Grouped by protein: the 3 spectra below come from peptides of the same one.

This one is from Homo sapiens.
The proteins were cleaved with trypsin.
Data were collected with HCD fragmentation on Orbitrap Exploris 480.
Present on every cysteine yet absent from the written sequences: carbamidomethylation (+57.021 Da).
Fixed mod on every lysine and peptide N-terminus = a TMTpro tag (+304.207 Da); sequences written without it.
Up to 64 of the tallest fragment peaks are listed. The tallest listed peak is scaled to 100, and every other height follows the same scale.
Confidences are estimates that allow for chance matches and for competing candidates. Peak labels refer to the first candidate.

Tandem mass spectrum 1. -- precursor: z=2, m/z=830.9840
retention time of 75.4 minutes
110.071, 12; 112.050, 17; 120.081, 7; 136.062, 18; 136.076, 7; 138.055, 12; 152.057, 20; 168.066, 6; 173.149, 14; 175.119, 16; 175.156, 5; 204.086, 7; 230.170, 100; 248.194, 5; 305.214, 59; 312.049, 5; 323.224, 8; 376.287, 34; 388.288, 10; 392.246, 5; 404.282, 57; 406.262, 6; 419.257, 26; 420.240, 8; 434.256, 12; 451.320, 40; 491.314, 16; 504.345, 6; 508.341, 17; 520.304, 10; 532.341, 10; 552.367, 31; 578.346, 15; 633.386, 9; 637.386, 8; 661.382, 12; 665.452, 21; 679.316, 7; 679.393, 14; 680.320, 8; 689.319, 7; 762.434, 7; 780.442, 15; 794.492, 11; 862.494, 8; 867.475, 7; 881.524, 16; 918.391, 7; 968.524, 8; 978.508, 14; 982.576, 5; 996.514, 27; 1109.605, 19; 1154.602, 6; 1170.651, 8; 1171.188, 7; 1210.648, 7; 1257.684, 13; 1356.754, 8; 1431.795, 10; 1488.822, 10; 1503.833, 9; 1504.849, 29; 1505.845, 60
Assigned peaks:
305.214	tag ion
376.287	a1
404.282	b1
451.320	y1
491.314	b2
552.367	y2
578.346	b3
661.382	b4-H2O
665.452	y3
679.393	b4
762.434	b5-H2O
780.442	b5
794.492	y4
867.475	b6
881.524	y5
968.524	a7
978.508	b7-H2O
982.576	y6
996.514	b7
1109.605	b8
1170.651	y8
1210.648	b9
1257.684	y9
Peptide candidates:
- VSSTTSELTK [0.99]
Another precursor seems to contribute: GGTLTQYEGK (2+, m/z 831.47): b2 419.257, y2 508.341, b3 520.304, b4 633.386, y3 637.386, b6 862.494, b8 1154.602

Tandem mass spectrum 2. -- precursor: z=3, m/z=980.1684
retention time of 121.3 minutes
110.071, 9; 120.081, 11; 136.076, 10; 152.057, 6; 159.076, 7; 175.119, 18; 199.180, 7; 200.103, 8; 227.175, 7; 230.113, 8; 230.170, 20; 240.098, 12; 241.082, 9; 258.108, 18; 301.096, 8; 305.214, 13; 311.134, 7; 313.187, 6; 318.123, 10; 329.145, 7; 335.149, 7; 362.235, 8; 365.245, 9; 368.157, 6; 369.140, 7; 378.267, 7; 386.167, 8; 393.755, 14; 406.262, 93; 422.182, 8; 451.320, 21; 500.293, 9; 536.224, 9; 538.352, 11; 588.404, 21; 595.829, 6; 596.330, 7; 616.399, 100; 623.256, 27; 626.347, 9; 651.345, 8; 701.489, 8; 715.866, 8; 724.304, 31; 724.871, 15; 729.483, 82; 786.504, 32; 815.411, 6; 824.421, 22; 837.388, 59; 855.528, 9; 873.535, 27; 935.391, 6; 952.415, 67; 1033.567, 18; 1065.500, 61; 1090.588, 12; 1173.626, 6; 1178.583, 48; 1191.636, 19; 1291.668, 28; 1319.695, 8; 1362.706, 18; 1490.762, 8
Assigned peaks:
159.076	internal GT
175.119	y1
199.180	internal II-CO
200.103	internal QA
227.175	internal II
230.113	internal TQ
240.098	internal QE-H2O
258.108	internal QE
305.214	tag ion
311.134	internal EQA-H2O
313.187	internal QAL
318.123	y2-NH3
329.145	internal EQA
335.149	y2
368.157	internal QEQ-H2O
378.267	a1
386.167	internal QEQ
406.262	b1
422.182	y3
536.224	y4
588.404	a3
616.399	b3
623.256	y5
701.489	a4
724.304	y6
729.483	b4
786.504	b5
837.388	y7
855.528	b6-H2O
873.535	b6
935.391	y8-NH3
952.415	y8
1033.567	b7
1065.500	y9
1090.588	b8
1173.626	b9-H2O
1178.583	y10
1191.636	b9
1291.668	y11
1319.695	b10
1362.706	y12
1490.762	y13
Peptide candidates:
- TPIIGSCGTQEQALLIDLTSNSCR [0.99]

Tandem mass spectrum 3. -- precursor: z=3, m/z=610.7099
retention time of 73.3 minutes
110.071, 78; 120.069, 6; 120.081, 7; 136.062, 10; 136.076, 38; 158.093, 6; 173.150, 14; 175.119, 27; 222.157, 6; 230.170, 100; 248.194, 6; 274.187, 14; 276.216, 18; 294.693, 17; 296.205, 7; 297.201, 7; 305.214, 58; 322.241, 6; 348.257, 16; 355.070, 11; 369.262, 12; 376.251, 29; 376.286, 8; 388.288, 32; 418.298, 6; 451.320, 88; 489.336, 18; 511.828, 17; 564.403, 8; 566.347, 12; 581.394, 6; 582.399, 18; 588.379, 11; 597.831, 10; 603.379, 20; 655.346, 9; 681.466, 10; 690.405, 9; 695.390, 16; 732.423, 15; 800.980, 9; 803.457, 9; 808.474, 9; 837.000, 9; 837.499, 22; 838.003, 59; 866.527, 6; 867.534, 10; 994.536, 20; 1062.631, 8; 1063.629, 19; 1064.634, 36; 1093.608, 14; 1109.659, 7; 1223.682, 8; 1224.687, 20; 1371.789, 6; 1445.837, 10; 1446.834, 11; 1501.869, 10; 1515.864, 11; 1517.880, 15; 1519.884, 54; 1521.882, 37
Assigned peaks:
305.214	tag ion
369.262	b1 2+
451.320	y1
511.828	b4 2+
566.347	y2
690.405	b7 2+
695.390	y3
808.474	y4
994.536	y6
1093.608	y7
Peptide candidates:
- KVGEIEDK [0.99]

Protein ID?
Golgin subfamily B member 1 (GOLGB1, Q14789).